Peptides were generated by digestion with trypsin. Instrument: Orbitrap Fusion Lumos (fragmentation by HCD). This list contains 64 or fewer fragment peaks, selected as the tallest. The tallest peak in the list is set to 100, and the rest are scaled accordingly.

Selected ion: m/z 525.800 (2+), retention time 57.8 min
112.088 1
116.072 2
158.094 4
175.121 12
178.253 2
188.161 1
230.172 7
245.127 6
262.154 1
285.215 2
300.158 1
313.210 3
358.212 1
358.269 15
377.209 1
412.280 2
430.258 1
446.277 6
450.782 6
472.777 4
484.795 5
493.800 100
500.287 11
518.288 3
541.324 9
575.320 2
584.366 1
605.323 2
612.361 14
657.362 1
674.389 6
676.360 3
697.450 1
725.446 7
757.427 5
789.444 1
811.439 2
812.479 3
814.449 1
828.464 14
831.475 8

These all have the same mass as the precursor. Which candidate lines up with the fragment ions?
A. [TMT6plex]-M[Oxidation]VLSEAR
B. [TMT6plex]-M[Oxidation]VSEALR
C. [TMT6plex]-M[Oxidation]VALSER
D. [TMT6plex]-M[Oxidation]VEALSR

[TMT6plex]-M[Oxidation]VEALSR, labeled D.

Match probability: 0.99
Peaks accounted for: 493.80 -> p-CH4SO^2 | 612.36 -> b4-CH4SO | 175.12 -> y1 | 541.32 -> b3-CH4SO | 230.17 -> intact tag | 725.45 -> b5-CH4SO | 446.28 -> y4 | 245.13 -> y2-NH3 | 674.39 -> y6 | 158.09 -> y1-NH3 | 676.36 -> b4 | 812.48 -> b6-CH4SO | 412.28 -> b2-CH4SO | 575.32 -> y5 | 605.32 -> b3 | 377.21 -> b1 | 657.36 -> y6-NH3 | 358.21 -> y3-NH3 | 112.09 -> immonium R-NH3 | 262.15 -> y2 | 789.44 -> b5